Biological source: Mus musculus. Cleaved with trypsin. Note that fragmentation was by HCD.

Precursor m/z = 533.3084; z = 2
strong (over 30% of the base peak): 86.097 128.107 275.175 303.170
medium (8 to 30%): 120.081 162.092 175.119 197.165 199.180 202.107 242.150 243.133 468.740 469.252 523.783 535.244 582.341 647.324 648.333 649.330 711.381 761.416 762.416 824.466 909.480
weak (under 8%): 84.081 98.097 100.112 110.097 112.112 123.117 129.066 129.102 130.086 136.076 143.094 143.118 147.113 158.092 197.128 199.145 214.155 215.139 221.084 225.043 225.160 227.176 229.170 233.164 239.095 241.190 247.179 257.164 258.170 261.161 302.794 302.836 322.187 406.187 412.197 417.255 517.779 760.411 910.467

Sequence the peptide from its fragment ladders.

A precursor at m/z 533.3084 with charge 2+ means a neutral mass of 1064.602 Da.

The y ladder begins at 19.018 (water plus a proton) and is read from the C-terminus:
y1 175.119: +156.101 = R
y2 322.187: +147.068 = F
y3 469.252: +147.065 = F
y4 582.341: +113.089 = L/I
y5 711.381: +129.040 = E
y6 824.466: +113.085 = L/I
Going from the last y ion to the whole peptide (MH+): 241.14 = a gap, perhaps L/I + Q

b ions, from the N-terminus, starting at a proton (1.007):
b ion 129.066: +128.059 = a gap, perhaps Q, or A + G
b ion 242.150: +113.084 = L/I

What the steps support is <128.059>LLELFFR; they leave the rest open. Mass does not tell L from I, so L stands for either.

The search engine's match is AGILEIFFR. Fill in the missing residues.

AG accounts for the 128.059 gap (calc. 128.059).
The peptide's calculated mass is 1064.602 Da.

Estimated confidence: very high
Explained peaks:
m/z 175.12: y1
m/z 322.19: y2
m/z 469.25: y3
m/z 582.34: y4
m/z 711.38: y5
m/z 824.47: y6
m/z 129.07: b2
m/z 242.15: b3
m/z 158.09: y1-NH3
m/z 214.16: a3
m/z 86.10: immonium L/I
m/z 120.08: immonium F